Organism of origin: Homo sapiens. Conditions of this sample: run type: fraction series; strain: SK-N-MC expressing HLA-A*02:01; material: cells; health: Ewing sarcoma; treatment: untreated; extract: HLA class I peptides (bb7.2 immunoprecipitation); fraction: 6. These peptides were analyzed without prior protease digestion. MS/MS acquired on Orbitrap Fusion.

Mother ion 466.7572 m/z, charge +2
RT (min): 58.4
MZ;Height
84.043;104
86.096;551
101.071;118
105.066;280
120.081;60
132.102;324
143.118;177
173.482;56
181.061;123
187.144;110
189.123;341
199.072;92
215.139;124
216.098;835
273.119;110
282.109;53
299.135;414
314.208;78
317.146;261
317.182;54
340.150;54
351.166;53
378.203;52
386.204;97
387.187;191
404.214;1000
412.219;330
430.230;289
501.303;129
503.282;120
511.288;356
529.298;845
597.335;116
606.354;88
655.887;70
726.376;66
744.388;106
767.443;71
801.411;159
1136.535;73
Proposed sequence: SQTLVSQGL (confidence 99%)
Matched intensity: 83%; Bonds covered: 7 of 8; Organism: Homo sapiens; Precursor neutral mass: 931.500 Da; Residues the ladder does not order: S1-Q2
Ion assignments: [(86.096, "imm L/I"), (101.071, "imm Q"), (132.102, "y1"), (187.144, "internal-TL-28"), (189.123, "y2"), (199.072, "b2-17"), (215.139, "internal-TL"), (216.098, "b2"), (273.119, "internal-SQG"), (299.135, "b3-18"), (314.208, "internal-TLV"), (317.146, "b3"), (317.182, "y3"), (386.204, "y4-18"), (387.187, "y4-17"), (404.214, "y4"), (412.219, "b4-18"), (430.230, "b4"), (501.303, "a5"), (503.282, "y5"), (511.288, "b5-18"), (529.298, "b5"), (726.376, "b7-18"), (744.388, "b7"), (801.411, "b8")]